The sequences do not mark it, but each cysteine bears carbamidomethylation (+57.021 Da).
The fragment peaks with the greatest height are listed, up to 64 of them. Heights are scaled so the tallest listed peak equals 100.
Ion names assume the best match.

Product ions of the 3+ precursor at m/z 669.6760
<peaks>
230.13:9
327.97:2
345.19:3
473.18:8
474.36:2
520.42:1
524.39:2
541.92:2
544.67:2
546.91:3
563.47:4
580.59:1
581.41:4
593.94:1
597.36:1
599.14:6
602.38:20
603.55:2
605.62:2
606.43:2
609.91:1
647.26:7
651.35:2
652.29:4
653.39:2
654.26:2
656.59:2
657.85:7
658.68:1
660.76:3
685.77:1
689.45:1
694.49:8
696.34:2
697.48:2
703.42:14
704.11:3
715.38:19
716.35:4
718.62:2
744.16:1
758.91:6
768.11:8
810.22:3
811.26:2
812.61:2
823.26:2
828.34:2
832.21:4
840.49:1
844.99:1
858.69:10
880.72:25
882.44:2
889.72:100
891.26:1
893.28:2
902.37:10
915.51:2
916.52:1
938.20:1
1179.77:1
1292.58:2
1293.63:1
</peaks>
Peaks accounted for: 230.13 y2 +PN | 345.19 y3 +D | 473.18 y4 +K | 602.38 y5 +E | 715.38 y6 +I | 915.51 y8 +SI | 563.47 y10^2+ +PL | 599.14 y11^2+ +A | 656.59 y12^2+ +D | 810.22 y15^2+ +PPL | 858.69 y16^2+ +P | 902.37 y17^2+ +S | 882.44 b9 | 546.91 b11^2+ +PL | 1292.58 b13 +SI | 703.42 b14^2+ +I | 768.11 b15^2+ +E | 832.21 b16^2+ +K | 889.72 b17^2+ +D | 581.41 b12-H2O^2+ | 694.49 b14-H2O^2+ | 758.91 b15-H2O^2+ | 880.72 b17-H2O^2+ | 474.36 y4 iso1 | 603.55 y5 iso1 | 716.35 y6 iso1 | 916.52 y8 iso1 | 1293.63 b13 iso1
Call: GM(ox)SPPPLDAPLSIIEKDPN (0.95)
Calculated mass: 2006.0030 Da | Error: +1.6 ppm | Matched intensity: 80% | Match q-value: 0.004 | Neutral mass: 2006.006 Da | Termini: one end was not made by the enzyme | Order not fixed by the main ion series: G1-M2, P5-L7, P10-L11, S12-I13, P18-N19

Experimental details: The sample material stems from Arabidopsis thaliana. The study examines autophosphorylation sites of recombinant Arabidopsis phototropin2 (Phot2). Wild-type Phot2 or a kinase-dead derivative (Phot2-DN) was incubated with ATP under different conditions, such as blue light or darkness, and then analysed for phosphorylation. Sample details: material: recombinant phototropin2 protein. Enzymatic digestion was performed using trypsin. For these measurements the instrument was LTQ Orbitrap and fragmentation was done by CID. Low-resolution MS/MS; allow 0.5 m/z on fragment masses.